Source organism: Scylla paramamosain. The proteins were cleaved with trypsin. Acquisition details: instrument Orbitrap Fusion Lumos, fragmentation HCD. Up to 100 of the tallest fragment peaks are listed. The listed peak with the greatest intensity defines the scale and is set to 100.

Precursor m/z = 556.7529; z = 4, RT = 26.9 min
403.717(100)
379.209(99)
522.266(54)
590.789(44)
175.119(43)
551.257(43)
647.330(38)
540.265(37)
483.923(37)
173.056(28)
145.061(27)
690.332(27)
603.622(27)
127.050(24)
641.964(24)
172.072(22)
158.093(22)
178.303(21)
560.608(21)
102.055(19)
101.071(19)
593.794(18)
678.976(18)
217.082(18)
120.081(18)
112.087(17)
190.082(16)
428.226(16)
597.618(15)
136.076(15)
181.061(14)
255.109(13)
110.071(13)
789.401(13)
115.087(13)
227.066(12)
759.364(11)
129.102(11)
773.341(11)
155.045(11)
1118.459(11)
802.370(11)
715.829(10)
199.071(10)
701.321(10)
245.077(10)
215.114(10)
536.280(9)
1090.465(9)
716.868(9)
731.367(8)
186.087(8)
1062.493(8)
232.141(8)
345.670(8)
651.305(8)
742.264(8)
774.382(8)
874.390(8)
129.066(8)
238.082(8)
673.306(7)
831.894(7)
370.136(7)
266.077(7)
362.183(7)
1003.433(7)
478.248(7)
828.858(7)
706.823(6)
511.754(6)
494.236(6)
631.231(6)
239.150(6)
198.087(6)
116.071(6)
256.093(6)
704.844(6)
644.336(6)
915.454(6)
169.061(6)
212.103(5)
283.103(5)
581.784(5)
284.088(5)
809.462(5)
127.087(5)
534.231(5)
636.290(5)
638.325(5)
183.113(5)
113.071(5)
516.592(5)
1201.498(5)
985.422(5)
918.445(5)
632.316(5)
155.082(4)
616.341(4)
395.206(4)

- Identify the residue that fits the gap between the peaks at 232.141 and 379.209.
  Gap of 147.068 observed, consistent with residue mass 147.068 for phenylalanine (F).

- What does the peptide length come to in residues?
  Peptide length = 20 residues.

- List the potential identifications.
  1. DGQDEDDRLTGSEVRGDFGR (almost certain, 99%)

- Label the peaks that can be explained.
  101.071: imm Q, 102.055: imm E, 112.087: imm R-NH3, 120.081: imm F, 145.061: a2, 155.045: b2-H2O, 158.093: y1-NH3, 173.056: b2, 175.119: y1, 186.087: int GQ, 199.071: int SE-H2O, 215.114: y2-NH3, 217.082: int SE, 227.066: int DE-H2O, 232.141: y2, 245.077: int DE, 283.103: b3-H2O, 284.088: b3-NH3, 345.670: y6-NH3++, 362.183: y3-NH3, 379.209: y3, 395.206: y7-NH3++, 403.717: y7++, 428.226: int VRGD, 483.923: y13+++, 494.236: y4, 511.754: y9++, 522.266: y14+++, 534.231: y5-NH3, 540.265: y10++, 551.257: y5, 560.608: y15+++, 581.784: y11-H2O++, 590.789: y11++, 603.622: y16+++, 638.325: y12-H2O++, 641.964: y17+++, 647.330: y12++, 690.332: y6-NH3, 716.868: y13-NH3++, 774.382: y14-NH3++, 789.401: y7-NH3, 828.858: b15-NH3++, 831.894: y15-NH3++, 918.445: y8-NH3, 1062.493: y10-NH3

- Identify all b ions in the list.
  b2.

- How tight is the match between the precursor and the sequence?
  +1.6 ppm, based on a calculated m/z of 556.7520.